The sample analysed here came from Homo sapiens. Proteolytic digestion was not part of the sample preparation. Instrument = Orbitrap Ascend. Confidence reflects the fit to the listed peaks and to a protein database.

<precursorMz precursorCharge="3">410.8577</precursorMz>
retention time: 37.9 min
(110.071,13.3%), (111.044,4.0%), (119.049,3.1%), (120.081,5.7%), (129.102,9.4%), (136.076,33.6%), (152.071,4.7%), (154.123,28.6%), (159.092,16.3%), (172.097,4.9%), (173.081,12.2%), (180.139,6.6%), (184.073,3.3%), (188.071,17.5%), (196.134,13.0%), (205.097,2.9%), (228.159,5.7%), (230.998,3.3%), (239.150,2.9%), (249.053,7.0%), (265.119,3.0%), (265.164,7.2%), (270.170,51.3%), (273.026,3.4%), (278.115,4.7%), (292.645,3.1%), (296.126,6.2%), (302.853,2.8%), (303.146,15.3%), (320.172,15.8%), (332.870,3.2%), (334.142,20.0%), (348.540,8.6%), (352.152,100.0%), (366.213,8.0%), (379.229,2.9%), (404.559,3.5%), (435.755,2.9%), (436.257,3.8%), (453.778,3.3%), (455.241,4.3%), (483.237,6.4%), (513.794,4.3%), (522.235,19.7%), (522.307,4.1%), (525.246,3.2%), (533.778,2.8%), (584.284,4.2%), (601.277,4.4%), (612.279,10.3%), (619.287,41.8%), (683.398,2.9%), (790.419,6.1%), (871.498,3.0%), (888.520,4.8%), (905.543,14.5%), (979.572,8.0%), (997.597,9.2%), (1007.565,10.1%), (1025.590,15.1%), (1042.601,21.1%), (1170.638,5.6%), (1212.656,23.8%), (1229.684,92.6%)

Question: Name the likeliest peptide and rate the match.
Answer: YRYEPSREM, probability 0.99

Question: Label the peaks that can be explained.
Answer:
mz,ion
136.076,Imm-Y
303.146,b2-NH3
320.172,b2
455.241,a3
483.237,b3
522.235,y4
525.246,y8-H2O^2+
584.284,a4
601.277,y5-H2O
612.279,b4
619.287,y5